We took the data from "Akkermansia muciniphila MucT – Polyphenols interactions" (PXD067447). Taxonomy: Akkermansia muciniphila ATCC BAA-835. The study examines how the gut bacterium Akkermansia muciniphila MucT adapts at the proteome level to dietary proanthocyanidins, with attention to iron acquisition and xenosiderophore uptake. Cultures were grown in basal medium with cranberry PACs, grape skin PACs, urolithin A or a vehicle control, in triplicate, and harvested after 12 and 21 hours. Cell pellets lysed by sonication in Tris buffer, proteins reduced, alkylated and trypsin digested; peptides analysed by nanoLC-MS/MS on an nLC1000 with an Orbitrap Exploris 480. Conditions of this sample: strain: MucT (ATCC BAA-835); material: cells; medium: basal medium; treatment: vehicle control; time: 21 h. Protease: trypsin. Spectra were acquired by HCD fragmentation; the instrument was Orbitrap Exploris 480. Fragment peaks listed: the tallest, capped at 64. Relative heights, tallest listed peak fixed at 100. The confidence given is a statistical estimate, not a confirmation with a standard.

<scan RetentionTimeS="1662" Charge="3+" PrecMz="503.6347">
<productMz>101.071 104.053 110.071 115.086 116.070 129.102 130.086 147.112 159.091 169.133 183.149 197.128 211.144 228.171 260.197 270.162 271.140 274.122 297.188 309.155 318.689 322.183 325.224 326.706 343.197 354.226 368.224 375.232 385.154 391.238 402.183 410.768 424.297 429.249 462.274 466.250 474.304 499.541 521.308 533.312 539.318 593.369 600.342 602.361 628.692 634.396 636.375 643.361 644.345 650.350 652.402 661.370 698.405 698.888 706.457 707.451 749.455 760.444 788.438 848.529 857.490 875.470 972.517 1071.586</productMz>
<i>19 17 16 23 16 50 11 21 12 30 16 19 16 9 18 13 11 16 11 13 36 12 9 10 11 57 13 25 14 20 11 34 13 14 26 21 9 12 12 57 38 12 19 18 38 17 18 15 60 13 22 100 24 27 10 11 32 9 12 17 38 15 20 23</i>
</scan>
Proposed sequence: LPVKVDPVQAAMLK (99%)
Calculated monoisotopic mass: 1507.8796 Da; Intensity explained: 63%; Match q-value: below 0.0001; Precursor neutral mass: 1507.882 Da; Order not fixed by the main ion series: none
Fragment matches:
  101.071 immonium Q
  104.053 immonium M
  129.102 y1-H2O
  130.086 y1-NH3
  147.112 y1
  169.133 internal PV-CO
  183.149 a2
  197.128 internal PV
  211.144 b2
  228.171 internal VK
  260.197 y2
  271.140 internal QAA
  274.122 internal AAM
  325.224 internal PVK
  326.706 b6++
  343.197 internal KVD
  375.232 b7++
  391.238 y3
  402.183 internal QAAM
  429.249 y8++
  462.274 y4
  533.312 y5
  539.318 internal PVKVD
  600.342 y11++
  634.396 b6-H2O
  636.375 internal PVKVDP
  644.345 y6-NH3
  652.402 b6
  661.370 y6
  698.405 y13++
  749.455 b7
  760.444 y7
  848.529 b8
  857.490 y8
  972.517 y9
  1071.586 y10